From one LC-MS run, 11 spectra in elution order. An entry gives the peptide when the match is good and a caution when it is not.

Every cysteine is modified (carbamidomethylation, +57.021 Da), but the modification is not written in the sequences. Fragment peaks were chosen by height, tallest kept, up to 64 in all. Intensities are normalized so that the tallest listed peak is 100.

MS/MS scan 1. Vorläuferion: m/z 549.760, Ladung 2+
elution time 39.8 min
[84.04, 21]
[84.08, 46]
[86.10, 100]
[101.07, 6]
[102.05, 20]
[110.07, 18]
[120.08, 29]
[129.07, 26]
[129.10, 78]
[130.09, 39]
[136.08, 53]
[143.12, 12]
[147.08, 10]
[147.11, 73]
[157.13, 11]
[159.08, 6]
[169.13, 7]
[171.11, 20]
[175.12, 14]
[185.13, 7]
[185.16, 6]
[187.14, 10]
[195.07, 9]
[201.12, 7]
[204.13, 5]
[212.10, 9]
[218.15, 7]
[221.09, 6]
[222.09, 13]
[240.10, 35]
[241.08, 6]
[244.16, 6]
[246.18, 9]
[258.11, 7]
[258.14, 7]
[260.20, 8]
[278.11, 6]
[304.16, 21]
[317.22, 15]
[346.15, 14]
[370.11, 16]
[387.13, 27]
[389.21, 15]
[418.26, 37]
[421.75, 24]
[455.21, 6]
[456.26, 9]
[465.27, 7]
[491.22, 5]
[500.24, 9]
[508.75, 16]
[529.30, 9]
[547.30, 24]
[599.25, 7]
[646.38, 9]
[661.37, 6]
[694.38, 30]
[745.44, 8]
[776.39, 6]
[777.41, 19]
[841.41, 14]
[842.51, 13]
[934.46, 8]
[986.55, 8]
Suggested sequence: EQM[+15.9949]FETGIK (99%)
Calculated mass: 1097.5063 Da | Residues the ladder does not order: E1-Q2
What each peak is:
[84.04, 21] <immonium E-18>
[84.08, 46] <immonium K-17>
[86.10, 100] <immonium L/I>
[101.07, 6] <immonium Q>
[102.05, 20] <a1>
[110.07, 18] <none>
[120.08, 29] <immonium F>
[129.07, 26] <none>
[129.10, 78] <y1-18>
[130.09, 39] <y1-17>
[136.08, 53] <none>
[143.12, 12] <internal GI-28>
[147.08, 10] <none>
[147.11, 73] <y1>
[157.13, 11] <none>
[159.08, 6] <internal TG>
[169.13, 7] <none>
[171.11, 20] <internal GI>
[175.12, 14] <none>
[185.13, 7] <none>
[185.16, 6] <none>
[187.14, 10] <none>
[195.07, 9] <none>
[201.12, 7] <y4-17^2>
[204.13, 5] <none>
[212.10, 9] <none>
[218.15, 7] <none>
[221.09, 6] <none>
[222.09, 13] <none>
[240.10, 35] <b2-18>
[241.08, 6] <b2-17>
[244.16, 6] <none>
[246.18, 9] <none>
[258.11, 7] <b2>
[258.14, 7] <none>
[260.20, 8] <y2>
[278.11, 6] <none>
[304.16, 21] <none>
[317.22, 15] <y3>
[346.15, 14] <none>
[370.11, 16] <none>
[387.13, 27] <b3-18>
[389.21, 15] <none>
[418.26, 37] <y4>
[421.75, 24] <none>
[455.21, 6] <none>
[456.26, 9] <none>
[465.27, 7] <none>
[491.22, 5] <none>
[500.24, 9] <none>
[508.75, 16] <none>
[529.30, 9] <y5-18>
[547.30, 24] <y5>
[599.25, 7] <none>
[646.38, 9] <none>
[661.37, 6] <none>
[694.38, 30] <y6>
[745.44, 8] <none>
[776.39, 6] <none>
[777.41, 19] <y7-64>
[841.41, 14] <y7>
[842.51, 13] <none>
[934.46, 8] <none>
[986.55, 8] <none>

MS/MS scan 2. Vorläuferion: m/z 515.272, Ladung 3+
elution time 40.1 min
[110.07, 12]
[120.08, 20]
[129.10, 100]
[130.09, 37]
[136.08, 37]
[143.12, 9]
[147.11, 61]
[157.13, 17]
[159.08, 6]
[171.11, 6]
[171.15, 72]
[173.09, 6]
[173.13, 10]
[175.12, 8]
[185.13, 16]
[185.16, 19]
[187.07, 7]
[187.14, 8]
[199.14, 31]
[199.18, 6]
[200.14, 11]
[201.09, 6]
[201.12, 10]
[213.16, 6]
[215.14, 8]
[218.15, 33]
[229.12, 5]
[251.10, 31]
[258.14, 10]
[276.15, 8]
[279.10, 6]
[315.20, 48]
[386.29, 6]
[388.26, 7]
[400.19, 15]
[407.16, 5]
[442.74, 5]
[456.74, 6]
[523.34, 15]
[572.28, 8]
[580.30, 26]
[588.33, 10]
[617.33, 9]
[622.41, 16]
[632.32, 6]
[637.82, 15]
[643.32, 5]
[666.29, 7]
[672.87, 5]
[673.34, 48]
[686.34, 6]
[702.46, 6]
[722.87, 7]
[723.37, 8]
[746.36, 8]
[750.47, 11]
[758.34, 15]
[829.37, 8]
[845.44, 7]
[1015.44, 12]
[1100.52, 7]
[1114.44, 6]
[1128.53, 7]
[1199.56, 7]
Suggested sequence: VVADAGRATDAEGLAK (99%)
Calculated mass: 1542.8002 Da | Residues the ladder does not order: A5-D10, A11-E12, G13-L14
What each peak is:
[110.07, 12] <none>
[120.08, 20] <none>
[129.10, 100] <y1-18>
[130.09, 37] <y1-17>
[136.08, 37] <none>
[143.12, 9] <none>
[147.11, 61] <y1>
[157.13, 17] <none>
[159.08, 6] <none>
[171.11, 6] <none>
[171.15, 72] <a2>
[173.09, 6] <none>
[173.13, 10] <none>
[175.12, 8] <none>
[185.13, 16] <none>
[185.16, 19] <none>
[187.07, 7] <none>
[187.14, 8] <none>
[199.14, 31] <b2>
[199.18, 6] <none>
[200.14, 11] <y2-18>
[201.09, 6] <none>
[201.12, 10] <y2-17>
[213.16, 6] <none>
[215.14, 8] <none>
[218.15, 33] <y2>
[229.12, 5] <none>
[251.10, 31] <none>
[258.14, 10] <none>
[276.15, 8] <none>
[279.10, 6] <none>
[315.20, 48] <none>
[386.29, 6] <none>
[388.26, 7] <y4>
[400.19, 15] <internal DAGR>
[407.16, 5] <none>
[442.74, 5] <none>
[456.74, 6] <none>
[523.34, 15] <none>
[572.28, 8] <none>
[580.30, 26] <y12^2>
[588.33, 10] <y6>
[617.33, 9] <none>
[622.41, 16] <none>
[632.32, 6] <none>
[637.82, 15] <y13^2>
[643.32, 5] <none>
[666.29, 7] <none>
[672.87, 5] <none>
[673.34, 48] <y14^2>
[686.34, 6] <none>
[702.46, 6] <none>
[722.87, 7] <y15^2>
[723.37, 8] <y15^2 13C>
[746.36, 8] <none>
[750.47, 11] <none>
[758.34, 15] <none>
[829.37, 8] <none>
[845.44, 7] <none>
[1015.44, 12] <none>
[1100.52, 7] <none>
[1114.44, 6] <none>
[1128.53, 7] <none>
[1199.56, 7] <none>

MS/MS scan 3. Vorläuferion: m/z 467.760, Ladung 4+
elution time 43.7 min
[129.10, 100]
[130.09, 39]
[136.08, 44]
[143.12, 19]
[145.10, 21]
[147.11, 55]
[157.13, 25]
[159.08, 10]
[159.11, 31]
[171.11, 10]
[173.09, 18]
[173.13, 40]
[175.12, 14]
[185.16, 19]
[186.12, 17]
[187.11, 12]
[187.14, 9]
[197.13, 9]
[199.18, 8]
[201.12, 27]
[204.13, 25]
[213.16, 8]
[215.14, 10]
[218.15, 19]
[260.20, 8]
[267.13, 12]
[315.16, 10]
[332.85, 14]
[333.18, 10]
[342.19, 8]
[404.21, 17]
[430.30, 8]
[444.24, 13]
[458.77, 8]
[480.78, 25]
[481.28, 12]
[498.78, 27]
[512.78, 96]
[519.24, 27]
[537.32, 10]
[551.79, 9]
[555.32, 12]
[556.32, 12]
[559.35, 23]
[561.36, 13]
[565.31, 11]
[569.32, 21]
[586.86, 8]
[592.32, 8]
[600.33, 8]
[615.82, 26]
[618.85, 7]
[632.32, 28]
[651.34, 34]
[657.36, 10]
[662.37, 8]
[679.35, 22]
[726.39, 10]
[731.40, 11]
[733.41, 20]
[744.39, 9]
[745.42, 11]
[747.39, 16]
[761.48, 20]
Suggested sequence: RLRQM[+15.9949]VSHLVLDAEGK (98%)
Calculated mass: 1867.0098 Da | Residues the ladder does not order: R1-S7, A13-E14
What each peak is:
[129.10, 100] <y1-18>
[130.09, 39] <y1-17>
[136.08, 44] <none>
[143.12, 19] <none>
[145.10, 21] <none>
[147.11, 55] <y1>
[157.13, 25] <none>
[159.08, 10] <none>
[159.11, 31] <none>
[171.11, 10] <none>
[173.09, 18] <none>
[173.13, 40] <none>
[175.12, 14] <none>
[185.16, 19] <none>
[186.12, 17] <y2-18>
[187.11, 12] <y2-17>
[187.14, 9] <none>
[197.13, 9] <none>
[199.18, 8] <none>
[201.12, 27] <none>
[204.13, 25] <y2>
[213.16, 8] <none>
[215.14, 10] <none>
[218.15, 19] <none>
[260.20, 8] <none>
[267.13, 12] <none>
[315.16, 10] <y3-18>
[332.85, 14] <none>
[333.18, 10] <none>
[342.19, 8] <b8^3>
[404.21, 17] <y4>
[430.30, 8] <none>
[444.24, 13] <b7^2>
[458.77, 8] <none>
[480.78, 25] <none>
[481.28, 12] <none>
[498.78, 27] <none>
[512.78, 96] <b8^2>
[519.24, 27] <y5>
[537.32, 10] <b4-17>
[551.79, 9] <none>
[555.32, 12] <none>
[556.32, 12] <none>
[559.35, 23] <none>
[561.36, 13] <none>
[565.31, 11] <none>
[569.32, 21] <b9^2>
[586.86, 8] <none>
[592.32, 8] <none>
[600.33, 8] <none>
[615.82, 26] <none>
[618.85, 7] <b10^2>
[632.32, 28] <y6>
[651.34, 34] <none>
[657.36, 10] <none>
[662.37, 8] <none>
[679.35, 22] <none>
[726.39, 10] <none>
[731.40, 11] <none>
[733.41, 20] <none>
[744.39, 9] <none>
[745.42, 11] <none>
[747.39, 16] <none>
[761.48, 20] <none>

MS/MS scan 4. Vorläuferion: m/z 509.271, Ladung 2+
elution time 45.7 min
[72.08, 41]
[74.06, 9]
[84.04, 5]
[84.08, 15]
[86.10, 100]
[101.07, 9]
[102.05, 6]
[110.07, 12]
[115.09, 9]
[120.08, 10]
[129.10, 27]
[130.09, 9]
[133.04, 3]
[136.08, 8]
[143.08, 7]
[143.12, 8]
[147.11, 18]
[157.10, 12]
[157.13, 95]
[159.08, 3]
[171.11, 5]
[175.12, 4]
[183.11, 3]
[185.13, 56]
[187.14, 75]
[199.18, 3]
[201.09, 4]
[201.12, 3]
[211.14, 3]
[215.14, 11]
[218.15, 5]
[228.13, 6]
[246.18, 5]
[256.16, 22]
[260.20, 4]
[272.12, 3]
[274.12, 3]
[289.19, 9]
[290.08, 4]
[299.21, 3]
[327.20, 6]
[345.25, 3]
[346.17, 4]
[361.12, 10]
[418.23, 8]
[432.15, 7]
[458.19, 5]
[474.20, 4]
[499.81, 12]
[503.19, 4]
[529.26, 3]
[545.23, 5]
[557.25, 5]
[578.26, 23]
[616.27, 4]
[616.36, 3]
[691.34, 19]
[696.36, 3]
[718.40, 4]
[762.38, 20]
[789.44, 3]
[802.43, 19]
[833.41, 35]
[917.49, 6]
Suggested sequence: ALAAICEAAK (98%)
Calculated mass: 1016.5325 Da | Residues the ladder does not order: A1-L2
What each peak is:
[72.08, 41] <none>
[74.06, 9] <none>
[84.04, 5] <immonium E-18>
[84.08, 15] <immonium K-17>
[86.10, 100] <immonium L/I>
[101.07, 9] <none>
[102.05, 6] <immonium E>
[110.07, 12] <none>
[115.09, 9] <internal AA-28>
[120.08, 10] <none>
[129.10, 27] <y1-18>
[130.09, 9] <y1-17>
[133.04, 3] <immonium C(cam)>
[136.08, 8] <none>
[143.08, 7] <internal AA>
[143.12, 8] <none>
[147.11, 18] <y1>
[157.10, 12] <none>
[157.13, 95] <a2>
[159.08, 3] <none>
[171.11, 5] <none>
[175.12, 4] <none>
[183.11, 3] <none>
[185.13, 56] <b2>
[187.14, 75] <none>
[199.18, 3] <none>
[201.09, 4] <internal EA>
[201.12, 3] <y2-17>
[211.14, 3] <none>
[215.14, 11] <none>
[218.15, 5] <y2>
[228.13, 6] <none>
[246.18, 5] <none>
[256.16, 22] <b3>
[260.20, 4] <none>
[272.12, 3] <internal EAA>
[274.12, 3] <internal IC>
[289.19, 9] <y3>
[290.08, 4] <internal CE>
[299.21, 3] <a4>
[327.20, 6] <b4>
[345.25, 3] <none>
[346.17, 4] <y6^2>
[361.12, 10] <internal CEA>
[418.23, 8] <y4>
[432.15, 7] <internal CEAA>
[458.19, 5] <none>
[474.20, 4] <internal AICE>
[499.81, 12] <none>
[503.19, 4] <none>
[529.26, 3] <none>
[545.23, 5] <none>
[557.25, 5] <none>
[578.26, 23] <y5>
[616.27, 4] <none>
[616.36, 3] <none>
[691.34, 19] <y6>
[696.36, 3] <none>
[718.40, 4] <none>
[762.38, 20] <y7>
[789.44, 3] <none>
[802.43, 19] <none>
[833.41, 35] <y8>
[917.49, 6] <none>
Another precursor seems to contribute: VGAATEVELK (2+, m/z 508.78): 157.10 -> b2, 228.13 -> b3, 260.20 -> y2, 529.26 -> b6, 789.44 -> y7, 917.49 -> y9

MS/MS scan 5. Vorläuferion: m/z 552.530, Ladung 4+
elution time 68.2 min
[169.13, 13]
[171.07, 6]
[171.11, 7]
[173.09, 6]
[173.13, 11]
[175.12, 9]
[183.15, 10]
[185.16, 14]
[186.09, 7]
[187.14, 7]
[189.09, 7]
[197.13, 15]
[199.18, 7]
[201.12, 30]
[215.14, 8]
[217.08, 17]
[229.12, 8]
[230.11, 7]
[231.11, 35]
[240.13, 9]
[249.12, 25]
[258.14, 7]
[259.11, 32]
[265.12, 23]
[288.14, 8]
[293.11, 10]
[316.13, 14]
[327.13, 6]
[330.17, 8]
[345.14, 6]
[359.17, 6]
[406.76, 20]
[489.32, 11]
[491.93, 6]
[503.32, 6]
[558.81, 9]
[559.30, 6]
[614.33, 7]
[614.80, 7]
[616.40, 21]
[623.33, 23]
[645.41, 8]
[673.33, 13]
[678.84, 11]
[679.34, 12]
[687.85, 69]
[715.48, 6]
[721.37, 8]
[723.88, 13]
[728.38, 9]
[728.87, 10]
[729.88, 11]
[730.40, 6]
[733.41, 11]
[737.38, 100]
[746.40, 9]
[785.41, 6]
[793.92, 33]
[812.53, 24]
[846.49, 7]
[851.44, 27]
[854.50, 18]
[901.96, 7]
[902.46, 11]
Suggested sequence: EFGATDIVEERGEEGVSRVK (90%)
Calculated mass: 2206.0866 Da | Residues the ladder does not order: E1-A4, R11-V16, S17-K20
What each peak is:
[169.13, 13] <none>
[171.07, 6] <none>
[171.11, 7] <none>
[173.09, 6] <internal AT>
[173.13, 11] <none>
[175.12, 9] <none>
[183.15, 10] <none>
[185.16, 14] <none>
[186.09, 7] <none>
[187.14, 7] <none>
[189.09, 7] <internal TD-28>
[197.13, 15] <none>
[199.18, 7] <none>
[201.12, 30] <internal DI-28>
[215.14, 8] <none>
[217.08, 17] <internal TD>
[229.12, 8] <internal DI>
[230.11, 7] <internal GAT>
[231.11, 35] <none>
[240.13, 9] <none>
[249.12, 25] <a2>
[258.14, 7] <none>
[259.11, 32] <b2-18>
[265.12, 23] <none>
[288.14, 8] <none>
[293.11, 10] <none>
[316.13, 14] <b3-18>
[327.13, 6] <none>
[330.17, 8] <internal TDI>
[345.14, 6] <internal GATD>
[359.17, 6] <none>
[406.76, 20] <none>
[489.32, 11] <y4>
[491.93, 6] <y13^3>
[503.32, 6] <none>
[558.81, 9] <y10^2>
[559.30, 6] <none>
[614.33, 7] <y11-18^2>
[614.80, 7] <none>
[616.40, 21] <none>
[623.33, 23] <y11^2>
[645.41, 8] <none>
[673.33, 13] <none>
[678.84, 11] <y12-18^2>
[679.34, 12] <y12-17^2>
[687.85, 69] <y12^2>
[715.48, 6] <none>
[721.37, 8] <none>
[723.88, 13] <none>
[728.38, 9] <y13-18^2>
[728.87, 10] <y13-17^2>
[729.88, 11] <none>
[730.40, 6] <none>
[733.41, 11] <none>
[737.38, 100] <y13^2>
[746.40, 9] <none>
[785.41, 6] <y14-17^2>
[793.92, 33] <y14^2>
[812.53, 24] <none>
[846.49, 7] <none>
[851.44, 27] <y15^2>
[854.50, 18] <none>
[901.96, 7] <y16^2>
[902.46, 11] <y16^2 13C>

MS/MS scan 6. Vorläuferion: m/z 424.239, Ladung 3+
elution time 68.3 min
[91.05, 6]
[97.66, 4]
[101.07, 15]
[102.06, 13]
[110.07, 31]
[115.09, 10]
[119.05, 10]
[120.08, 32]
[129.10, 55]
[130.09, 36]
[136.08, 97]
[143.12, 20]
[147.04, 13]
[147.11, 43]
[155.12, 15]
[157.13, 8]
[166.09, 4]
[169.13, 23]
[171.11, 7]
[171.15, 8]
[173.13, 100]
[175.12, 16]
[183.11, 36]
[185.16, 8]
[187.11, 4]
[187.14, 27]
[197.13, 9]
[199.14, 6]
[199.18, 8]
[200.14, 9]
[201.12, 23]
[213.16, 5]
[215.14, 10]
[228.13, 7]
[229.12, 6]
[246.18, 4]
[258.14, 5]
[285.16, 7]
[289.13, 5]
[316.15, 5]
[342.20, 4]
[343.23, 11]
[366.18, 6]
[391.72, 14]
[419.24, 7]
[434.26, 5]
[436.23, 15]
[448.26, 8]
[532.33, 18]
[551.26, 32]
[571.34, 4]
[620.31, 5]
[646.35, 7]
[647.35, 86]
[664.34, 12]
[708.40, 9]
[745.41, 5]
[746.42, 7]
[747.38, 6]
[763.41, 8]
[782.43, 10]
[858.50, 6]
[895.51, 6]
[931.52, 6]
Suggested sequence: not identified

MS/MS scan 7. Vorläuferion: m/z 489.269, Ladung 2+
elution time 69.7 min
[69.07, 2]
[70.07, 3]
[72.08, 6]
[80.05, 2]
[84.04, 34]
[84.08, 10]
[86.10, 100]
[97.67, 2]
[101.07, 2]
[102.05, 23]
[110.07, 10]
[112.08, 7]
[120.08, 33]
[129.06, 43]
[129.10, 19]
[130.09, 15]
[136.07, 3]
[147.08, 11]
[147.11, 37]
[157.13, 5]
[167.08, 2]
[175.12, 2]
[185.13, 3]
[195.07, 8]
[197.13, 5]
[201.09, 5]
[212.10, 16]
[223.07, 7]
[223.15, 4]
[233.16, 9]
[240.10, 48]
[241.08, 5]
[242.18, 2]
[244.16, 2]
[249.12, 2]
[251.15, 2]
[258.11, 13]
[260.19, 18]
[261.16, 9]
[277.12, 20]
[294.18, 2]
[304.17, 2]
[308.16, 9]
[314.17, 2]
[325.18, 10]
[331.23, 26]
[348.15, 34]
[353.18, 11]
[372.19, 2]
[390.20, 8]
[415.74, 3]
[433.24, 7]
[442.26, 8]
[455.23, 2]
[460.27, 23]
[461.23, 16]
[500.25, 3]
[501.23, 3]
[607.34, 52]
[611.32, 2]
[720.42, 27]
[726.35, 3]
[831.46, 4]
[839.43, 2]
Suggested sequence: EQIFEAIK (95%)
Calculated mass: 976.5229 Da | Residues the ladder does not order: E1-Q2
What each peak is:
[69.07, 2] <none>
[70.07, 3] <none>
[72.08, 6] <none>
[80.05, 2] <none>
[84.04, 34] <immonium E-18>
[84.08, 10] <immonium K-17>
[86.10, 100] <immonium L/I>
[97.67, 2] <none>
[101.07, 2] <immonium Q>
[102.05, 23] <a1>
[110.07, 10] <none>
[112.08, 7] <none>
[120.08, 33] <immonium F>
[129.06, 43] <none>
[129.10, 19] <y1-18>
[130.09, 15] <y1-17>
[136.07, 3] <none>
[147.08, 11] <none>
[147.11, 37] <y1>
[157.13, 5] <internal AI-28>
[167.08, 2] <none>
[175.12, 2] <none>
[185.13, 3] <internal AI>
[195.07, 8] <none>
[197.13, 5] <none>
[201.09, 5] <internal EA>
[212.10, 16] <none>
[223.07, 7] <none>
[223.15, 4] <none>
[233.16, 9] <internal IF-28>
[240.10, 48] <b2-18>
[241.08, 5] <b2-17>
[242.18, 2] <y2-18>
[244.16, 2] <none>
[249.12, 2] <internal FE-28>
[251.15, 2] <none>
[258.11, 13] <b2>
[260.19, 18] <y2>
[261.16, 9] <internal IF>
[277.12, 20] <internal FE>
[294.18, 2] <none>
[304.17, 2] <y5^2>
[308.16, 9] <none>
[314.17, 2] <internal EAI>
[325.18, 10] <none>
[331.23, 26] <y3>
[348.15, 34] <internal FEA>
[353.18, 11] <b3-18>
[372.19, 2] <internal IFE-18>
[390.20, 8] <internal IFE>
[415.74, 3] <y7-18^2>
[433.24, 7] <none>
[442.26, 8] <y4-18>
[455.23, 2] <none>
[460.27, 23] <y4>
[461.23, 16] <none>
[500.25, 3] <b4-18>
[501.23, 3] <b4-17>
[607.34, 52] <y5>
[611.32, 2] <none>
[720.42, 27] <y6>
[726.35, 3] <none>
[831.46, 4] <y7-17>
[839.43, 2] <none>

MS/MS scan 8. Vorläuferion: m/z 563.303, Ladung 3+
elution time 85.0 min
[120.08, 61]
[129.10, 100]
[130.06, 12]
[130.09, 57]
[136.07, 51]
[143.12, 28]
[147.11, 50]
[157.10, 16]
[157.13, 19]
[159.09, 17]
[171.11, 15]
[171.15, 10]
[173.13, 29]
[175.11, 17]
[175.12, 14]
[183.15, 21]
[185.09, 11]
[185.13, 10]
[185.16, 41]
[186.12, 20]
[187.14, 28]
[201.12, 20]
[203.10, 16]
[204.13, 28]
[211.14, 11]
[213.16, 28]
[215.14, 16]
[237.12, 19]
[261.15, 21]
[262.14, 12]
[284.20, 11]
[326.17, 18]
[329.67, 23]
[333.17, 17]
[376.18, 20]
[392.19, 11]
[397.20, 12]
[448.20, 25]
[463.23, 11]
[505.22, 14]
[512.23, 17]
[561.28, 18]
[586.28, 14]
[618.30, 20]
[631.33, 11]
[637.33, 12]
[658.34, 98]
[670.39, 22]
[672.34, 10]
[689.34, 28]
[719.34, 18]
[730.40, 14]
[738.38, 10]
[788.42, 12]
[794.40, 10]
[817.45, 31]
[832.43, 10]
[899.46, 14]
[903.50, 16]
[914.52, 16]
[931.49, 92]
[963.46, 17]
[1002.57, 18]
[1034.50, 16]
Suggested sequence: VLVRSDFNVPLDADK (99%)
Calculated mass: 1686.8941 Da | Residues the ladder does not order: V1-L2, V3-D6
What each peak is:
[120.08, 61] <immonium F>
[129.10, 100] <y1-18>
[130.06, 12] <none>
[130.09, 57] <y1-17>
[136.07, 51] <none>
[143.12, 28] <none>
[147.11, 50] <y1>
[157.10, 16] <none>
[157.13, 19] <none>
[159.09, 17] <none>
[171.11, 15] <none>
[171.15, 10] <none>
[173.13, 29] <none>
[175.11, 17] <none>
[175.12, 14] <none>
[183.15, 21] <none>
[185.09, 11] <none>
[185.13, 10] <none>
[185.16, 41] <a2>
[186.12, 20] <none>
[187.14, 28] <none>
[201.12, 20] <none>
[203.10, 16] <none>
[204.13, 28] <none>
[211.14, 11] <none>
[213.16, 28] <b2>
[215.14, 16] <none>
[237.12, 19] <none>
[261.15, 21] <none>
[262.14, 12] <y2>
[284.20, 11] <none>
[326.17, 18] <internal PLD>
[329.67, 23] <y6^2>
[333.17, 17] <y3>
[376.18, 20] <none>
[392.19, 11] <none>
[397.20, 12] <internal PLDA>
[448.20, 25] <y4>
[463.23, 11] <none>
[505.22, 14] <none>
[512.23, 17] <internal PLDAD>
[561.28, 18] <y5>
[586.28, 14] <none>
[618.30, 20] <none>
[631.33, 11] <none>
[637.33, 12] <none>
[658.34, 98] <y6>
[670.39, 22] <b6>
[672.34, 10] <none>
[689.34, 28] <none>
[719.34, 18] <none>
[730.40, 14] <none>
[738.38, 10] <y13^2>
[788.42, 12] <none>
[794.40, 10] <none>
[817.45, 31] <b7>
[832.43, 10] <none>
[899.46, 14] <none>
[903.50, 16] <a8>
[914.52, 16] <none>
[931.49, 92] <b8>
[963.46, 17] <none>
[1002.57, 18] <none>
[1034.50, 16] <none>

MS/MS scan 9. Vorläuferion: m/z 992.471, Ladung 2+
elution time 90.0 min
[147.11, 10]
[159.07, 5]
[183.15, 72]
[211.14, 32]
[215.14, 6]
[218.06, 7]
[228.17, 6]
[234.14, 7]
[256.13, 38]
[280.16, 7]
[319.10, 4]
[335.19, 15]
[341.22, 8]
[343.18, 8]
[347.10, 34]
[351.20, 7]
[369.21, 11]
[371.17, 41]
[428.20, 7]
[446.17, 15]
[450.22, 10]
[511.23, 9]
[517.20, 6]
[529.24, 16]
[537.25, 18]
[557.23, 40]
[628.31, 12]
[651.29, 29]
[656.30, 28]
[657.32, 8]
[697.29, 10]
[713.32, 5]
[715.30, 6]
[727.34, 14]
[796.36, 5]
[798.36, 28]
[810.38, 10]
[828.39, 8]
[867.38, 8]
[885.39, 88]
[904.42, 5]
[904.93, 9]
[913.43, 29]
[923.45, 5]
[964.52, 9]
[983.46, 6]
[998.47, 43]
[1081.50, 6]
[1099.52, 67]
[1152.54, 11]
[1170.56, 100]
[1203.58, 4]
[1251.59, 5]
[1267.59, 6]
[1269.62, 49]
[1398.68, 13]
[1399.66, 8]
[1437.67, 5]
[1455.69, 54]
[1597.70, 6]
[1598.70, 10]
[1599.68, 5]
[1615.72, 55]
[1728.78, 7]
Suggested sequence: unassigned

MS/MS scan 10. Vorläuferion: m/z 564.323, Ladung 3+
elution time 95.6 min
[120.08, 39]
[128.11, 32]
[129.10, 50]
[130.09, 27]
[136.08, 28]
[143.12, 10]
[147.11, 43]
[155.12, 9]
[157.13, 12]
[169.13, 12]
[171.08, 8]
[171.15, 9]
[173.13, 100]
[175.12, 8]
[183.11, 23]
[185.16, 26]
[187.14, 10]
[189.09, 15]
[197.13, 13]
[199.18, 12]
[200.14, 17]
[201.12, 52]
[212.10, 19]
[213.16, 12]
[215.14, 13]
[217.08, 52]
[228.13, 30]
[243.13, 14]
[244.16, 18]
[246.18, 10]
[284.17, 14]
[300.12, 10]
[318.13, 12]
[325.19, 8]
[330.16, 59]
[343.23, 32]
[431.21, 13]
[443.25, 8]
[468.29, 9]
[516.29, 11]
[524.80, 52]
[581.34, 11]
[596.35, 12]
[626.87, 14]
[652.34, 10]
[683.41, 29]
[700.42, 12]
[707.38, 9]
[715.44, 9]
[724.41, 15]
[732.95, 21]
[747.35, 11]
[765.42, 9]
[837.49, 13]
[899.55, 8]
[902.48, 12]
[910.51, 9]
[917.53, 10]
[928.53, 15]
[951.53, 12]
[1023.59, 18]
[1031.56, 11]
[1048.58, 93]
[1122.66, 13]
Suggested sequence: VTSELLPNLQQALHK (99%)
Calculated mass: 1689.9414 Da | Residues the ladder does not order: V1-T2, S3-L5, A12-L13
What each peak is:
[120.08, 39] <none>
[128.11, 32] <none>
[129.10, 50] <y1-18>
[130.09, 27] <y1-17>
[136.08, 28] <none>
[143.12, 10] <none>
[147.11, 43] <y1>
[155.12, 9] <none>
[157.13, 12] <none>
[169.13, 12] <none>
[171.08, 8] <none>
[171.15, 9] <none>
[173.13, 100] <a2>
[175.12, 8] <none>
[183.11, 23] <b2-18>
[185.16, 26] <none>
[187.14, 10] <none>
[189.09, 15] <none>
[197.13, 13] <none>
[199.18, 12] <none>
[200.14, 17] <none>
[201.12, 52] <b2>
[212.10, 19] <none>
[213.16, 12] <none>
[215.14, 13] <none>
[217.08, 52] <none>
[228.13, 30] <none>
[243.13, 14] <none>
[244.16, 18] <none>
[246.18, 10] <none>
[284.17, 14] <y2>
[300.12, 10] <internal TSE-18>
[318.13, 12] <internal TSE>
[325.19, 8] <internal LPN>
[330.16, 59] <internal SEL>
[343.23, 32] <none>
[431.21, 13] <internal TSEL>
[443.25, 8] <internal SELL>
[468.29, 9] <y4>
[516.29, 11] <y9-17^2>
[524.80, 52] <y9^2>
[581.34, 11] <y10^2>
[596.35, 12] <y5>
[626.87, 14] <none>
[652.34, 10] <internal PNLQQA>
[683.41, 29] <none>
[700.42, 12] <none>
[707.38, 9] <y6-17>
[715.44, 9] <none>
[724.41, 15] <y6>
[732.95, 21] <none>
[747.35, 11] <none>
[765.42, 9] <none>
[837.49, 13] <y7>
[899.55, 8] <none>
[902.48, 12] <none>
[910.51, 9] <none>
[917.53, 10] <none>
[928.53, 15] <none>
[951.53, 12] <y8>
[1023.59, 18] <none>
[1031.56, 11] <y9-17>
[1048.58, 93] <y9>
[1122.66, 13] <none>

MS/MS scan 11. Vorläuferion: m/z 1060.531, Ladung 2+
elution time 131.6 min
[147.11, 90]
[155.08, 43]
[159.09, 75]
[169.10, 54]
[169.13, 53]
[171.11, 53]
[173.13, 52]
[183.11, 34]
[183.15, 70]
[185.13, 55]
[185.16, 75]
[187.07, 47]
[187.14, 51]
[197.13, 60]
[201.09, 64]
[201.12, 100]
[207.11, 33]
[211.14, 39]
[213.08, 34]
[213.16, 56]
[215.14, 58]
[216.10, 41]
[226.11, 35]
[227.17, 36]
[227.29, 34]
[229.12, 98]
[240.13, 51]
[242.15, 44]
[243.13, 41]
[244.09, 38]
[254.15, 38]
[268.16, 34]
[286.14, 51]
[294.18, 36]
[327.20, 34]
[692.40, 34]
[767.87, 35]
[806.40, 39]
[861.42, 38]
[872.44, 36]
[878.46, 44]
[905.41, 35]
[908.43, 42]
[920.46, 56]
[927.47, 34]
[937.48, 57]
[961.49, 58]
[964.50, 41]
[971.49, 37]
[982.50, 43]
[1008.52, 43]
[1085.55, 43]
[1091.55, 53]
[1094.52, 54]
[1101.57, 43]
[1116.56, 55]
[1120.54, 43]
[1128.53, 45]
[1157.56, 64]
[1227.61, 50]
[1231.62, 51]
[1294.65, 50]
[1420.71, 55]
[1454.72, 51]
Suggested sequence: no peptide assigned

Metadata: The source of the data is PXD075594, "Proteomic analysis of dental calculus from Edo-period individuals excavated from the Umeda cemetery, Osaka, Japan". Calculus (<10 mg) decalcified with EDTA (Tryps-IN protocol); EDTA supernatant and washed pellet fractions digested with trypsin and Lys-C, C18 StageTip cleanup; LC-MS/MS on Orbitrap Q Exactive Plus. Sample conditions: organism: Homo sapiens; material: dental calculus (archaeological). Peptides were produced with trypsin as the protease. The measurements used Q Exactive Plus as the mass spectrometer and HCD for fragmentation.